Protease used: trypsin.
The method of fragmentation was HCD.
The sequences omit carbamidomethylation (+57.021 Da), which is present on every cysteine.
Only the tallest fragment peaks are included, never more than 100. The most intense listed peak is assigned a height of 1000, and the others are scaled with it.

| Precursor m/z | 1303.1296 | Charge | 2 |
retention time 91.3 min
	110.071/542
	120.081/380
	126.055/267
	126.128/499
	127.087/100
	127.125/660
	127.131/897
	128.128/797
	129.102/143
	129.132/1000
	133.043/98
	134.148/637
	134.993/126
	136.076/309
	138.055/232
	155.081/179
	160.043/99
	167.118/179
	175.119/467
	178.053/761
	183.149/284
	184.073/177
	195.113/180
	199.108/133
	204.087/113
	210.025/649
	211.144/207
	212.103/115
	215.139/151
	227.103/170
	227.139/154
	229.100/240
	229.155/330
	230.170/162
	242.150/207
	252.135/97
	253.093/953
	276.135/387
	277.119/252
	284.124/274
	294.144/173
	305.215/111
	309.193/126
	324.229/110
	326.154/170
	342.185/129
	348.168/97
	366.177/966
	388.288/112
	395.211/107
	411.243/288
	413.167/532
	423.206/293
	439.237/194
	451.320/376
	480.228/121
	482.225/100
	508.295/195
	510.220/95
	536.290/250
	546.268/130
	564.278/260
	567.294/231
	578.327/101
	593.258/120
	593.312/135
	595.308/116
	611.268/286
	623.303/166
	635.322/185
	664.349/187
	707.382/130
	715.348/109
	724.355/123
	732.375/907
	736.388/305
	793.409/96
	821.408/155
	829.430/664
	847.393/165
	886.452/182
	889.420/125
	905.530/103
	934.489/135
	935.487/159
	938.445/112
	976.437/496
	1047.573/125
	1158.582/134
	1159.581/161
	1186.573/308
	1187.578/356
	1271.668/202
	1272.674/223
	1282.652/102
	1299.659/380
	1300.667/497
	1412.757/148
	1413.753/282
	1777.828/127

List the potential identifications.
DHLPTPGEEPLILM(ox)CGPPPMIQF 0.99

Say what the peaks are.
{"110.071": "immonium H", "120.081": "immonium F", "133.043": "immonium C(cam)", "252.135": "int. GPP", "253.093": "b(2)", "276.135": "y(2)-18", "277.119": "y(2)-17", "284.124": "int. PGE", "294.144": "y(2)", "324.229": "int. PLI", "326.154": "int. PPM", "342.185": "int. PMI", "348.168": "b(3)-18", "366.177": "b(3)", "413.167": "int. PGEE", "423.206": "int. PPPM", "439.237": "int. PPMI", "482.225": "int. PTPGE", "510.220": "int. PGEEP", "536.290": "int. PPPMI", "546.268": "b(5)-18", "564.278": "b(5)", "567.294": "int. PPMIQ", "611.268": "int. PTPGEE", "623.303": "int. PGEEPL", "635.322": "y(5)", "664.349": "int. PPPMIQ", "715.348": "y(6)-17", "732.375": "y(6)", "829.430": "y(7)", "847.393": "b(8)", "886.452": "y(8)", "976.437": "b(9)", "1158.582": "a(11)", "1159.581": "a(11)+i", "1186.573": "b(11)", "1187.578": "b(11)+i", "1271.668": "a(12)", "1272.674": "a(12)+i", "1299.659": "b(12)", "1300.667": "b(12)+i"}

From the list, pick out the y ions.
y2, y5, y6, y7 and y8.

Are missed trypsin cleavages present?
Zero missed sites.

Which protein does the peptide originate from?
NADH-cytochrome b5 reductase 3 (Cyb5r3, Q9DCN2, Mus musculus), residues 260 to 282.